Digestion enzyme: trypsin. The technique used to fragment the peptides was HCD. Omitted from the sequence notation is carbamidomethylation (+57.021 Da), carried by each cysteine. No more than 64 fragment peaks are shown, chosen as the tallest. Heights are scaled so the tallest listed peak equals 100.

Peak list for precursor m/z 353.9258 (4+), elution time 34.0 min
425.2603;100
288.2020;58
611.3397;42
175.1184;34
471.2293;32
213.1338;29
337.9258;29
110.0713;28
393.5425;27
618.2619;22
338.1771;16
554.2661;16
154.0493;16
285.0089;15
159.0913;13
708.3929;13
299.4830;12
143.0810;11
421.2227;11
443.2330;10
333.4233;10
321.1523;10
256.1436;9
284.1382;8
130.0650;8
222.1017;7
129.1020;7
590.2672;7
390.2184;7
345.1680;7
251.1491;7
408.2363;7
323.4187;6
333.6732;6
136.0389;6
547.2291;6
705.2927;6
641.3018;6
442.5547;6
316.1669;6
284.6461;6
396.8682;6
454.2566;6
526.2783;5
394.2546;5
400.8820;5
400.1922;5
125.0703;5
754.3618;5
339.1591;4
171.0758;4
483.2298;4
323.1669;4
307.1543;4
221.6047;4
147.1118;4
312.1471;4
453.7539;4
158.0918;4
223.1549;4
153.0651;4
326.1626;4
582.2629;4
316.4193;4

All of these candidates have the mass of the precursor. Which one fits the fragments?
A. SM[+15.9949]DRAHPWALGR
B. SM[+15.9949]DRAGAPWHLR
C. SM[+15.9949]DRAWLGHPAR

Pick B, SM[+15.9949]DRAGAPWHLR. The b and y ion matches total 4 for A, 10 for B and 4 for C.

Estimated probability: 99%
Annotated peaks: 425.26 [y3], 288.20 [y2], 611.34 [y4], 175.12 [y1], 213.13 [y3++], 337.93 [parent-CH4SO++++], 110.07 [imm. H], 393.54 [y10+++], 338.18 [parent-CH4SO++++ M+1], 159.09 [imm. W], 708.39 [y5], 256.14 [int(PW-CO)], 284.14 [int(PW)], 390.22 [y6++], 251.15 [int(HL)], 408.24 [y3-NH3], 705.29 [b7], 641.30 [b7-CH4SO], 442.55 [y11+++], 400.19 [int(DRAG)], 171.08 [b2-CH4SO], 158.09 [y1-NH3], 223.15 [int(HL-CO)]